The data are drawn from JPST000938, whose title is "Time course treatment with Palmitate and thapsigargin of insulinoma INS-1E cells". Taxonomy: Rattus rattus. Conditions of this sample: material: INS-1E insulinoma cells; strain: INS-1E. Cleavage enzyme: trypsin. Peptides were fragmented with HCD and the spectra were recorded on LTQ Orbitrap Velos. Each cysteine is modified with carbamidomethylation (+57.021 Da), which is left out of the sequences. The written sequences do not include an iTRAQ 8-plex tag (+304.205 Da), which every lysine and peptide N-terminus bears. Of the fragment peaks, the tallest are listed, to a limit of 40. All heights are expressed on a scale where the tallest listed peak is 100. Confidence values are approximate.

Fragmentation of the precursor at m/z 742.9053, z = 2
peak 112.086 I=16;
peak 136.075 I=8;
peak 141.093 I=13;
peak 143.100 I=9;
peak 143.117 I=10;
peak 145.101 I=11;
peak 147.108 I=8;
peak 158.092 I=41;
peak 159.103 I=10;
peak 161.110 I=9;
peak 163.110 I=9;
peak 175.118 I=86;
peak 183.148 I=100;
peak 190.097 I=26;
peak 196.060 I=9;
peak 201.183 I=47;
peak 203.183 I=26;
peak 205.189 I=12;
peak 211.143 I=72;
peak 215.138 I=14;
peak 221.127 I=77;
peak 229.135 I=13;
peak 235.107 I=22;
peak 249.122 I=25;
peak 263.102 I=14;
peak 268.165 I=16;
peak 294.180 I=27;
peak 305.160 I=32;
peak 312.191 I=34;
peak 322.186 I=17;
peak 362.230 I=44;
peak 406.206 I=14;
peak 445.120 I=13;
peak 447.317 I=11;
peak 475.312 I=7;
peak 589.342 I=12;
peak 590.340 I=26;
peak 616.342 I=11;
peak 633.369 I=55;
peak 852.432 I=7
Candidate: GLDFDPLTFR, probability 99%
Formula: C62[13C]7H105N16[15N]O19 | Error: -1.2 ppm | Share of listed intensity explained: 42% | Backbone bonds with an ion: 6 of 9 | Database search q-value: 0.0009 | Protein match: Rho GTPase-activating protein 33 (Arhgap33, D4A9G6) | Position in protein: 804-813 | Neutral mass: 1483.796 Da | Residues the ladder does not order: F4-D5, P6-T8
Peak annotations: 112.086 = immonium R-NH3, 158.092 = y1-NH3, 175.118 = y1, 294.180 = int PLT-H2O, 305.160 = y2-NH3, 312.191 = int PLT, 322.186 = y2, 362.230 = b1, 406.206 = y3-NH3, 447.317 = a2, 475.312 = b2, 590.340 = b3, 616.342 = y5-NH3, 633.369 = y5, 852.432 = b5